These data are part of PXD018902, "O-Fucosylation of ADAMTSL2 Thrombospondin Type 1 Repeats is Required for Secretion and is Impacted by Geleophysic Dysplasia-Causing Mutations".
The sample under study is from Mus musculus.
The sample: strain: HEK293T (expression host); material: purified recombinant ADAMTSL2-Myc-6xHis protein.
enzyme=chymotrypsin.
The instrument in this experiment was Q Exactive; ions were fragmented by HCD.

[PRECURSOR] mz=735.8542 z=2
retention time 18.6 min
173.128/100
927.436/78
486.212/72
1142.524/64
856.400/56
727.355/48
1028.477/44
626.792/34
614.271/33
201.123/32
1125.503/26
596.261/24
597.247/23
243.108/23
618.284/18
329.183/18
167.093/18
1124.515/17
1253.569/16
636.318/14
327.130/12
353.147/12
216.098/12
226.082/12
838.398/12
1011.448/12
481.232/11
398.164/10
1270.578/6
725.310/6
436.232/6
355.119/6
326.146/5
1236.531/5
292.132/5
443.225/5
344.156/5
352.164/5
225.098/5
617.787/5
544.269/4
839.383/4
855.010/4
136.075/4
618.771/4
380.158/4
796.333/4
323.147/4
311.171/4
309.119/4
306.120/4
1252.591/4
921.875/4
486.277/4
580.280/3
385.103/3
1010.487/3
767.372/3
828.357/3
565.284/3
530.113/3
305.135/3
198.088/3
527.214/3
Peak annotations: 173.13 -> a2; 198.09 -> int. NT-H2O; 201.12 -> b2; 216.10 -> int. NT; 243.11 -> int. QN; 292.13 -> y2; 311.17 -> b3-H2O; 323.15 -> int. QH(+57.02); 326.15 -> int. QNT-H2O; 329.18 -> b3; 344.16 -> int. QNT; 355.12 -> int. H(+57.02)C(+57.02); 436.23 -> int. IQH(+57.02); 443.23 -> b4; 486.21 -> y3; 544.27 -> b5; 596.26 -> y4-H2O; 597.25 -> y4-NH3; 614.27 -> y4; 626.79 -> y10-H2O(2+); 727.36 -> y5; 856.40 -> y6; 927.44 -> y7; 1011.45 -> y8-NH3; 1028.48 -> y8; 1124.52 -> y9-H2O; 1125.50 -> y9-NH3; 1142.52 -> y9; 1270.58 -> y10
Proposed sequence: SLQNTAEIQH(+57.02)C(+57.02)L, probability 90%
Chemical formula: C60H99N19O22S
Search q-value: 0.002
From protein: Stanniocalcin-2 (Stc2, O88452)
Taxon: Mus musculus
Observed mass: 1469.694 Da
Order not fixed by the main ion series: S1-L2, C11-L12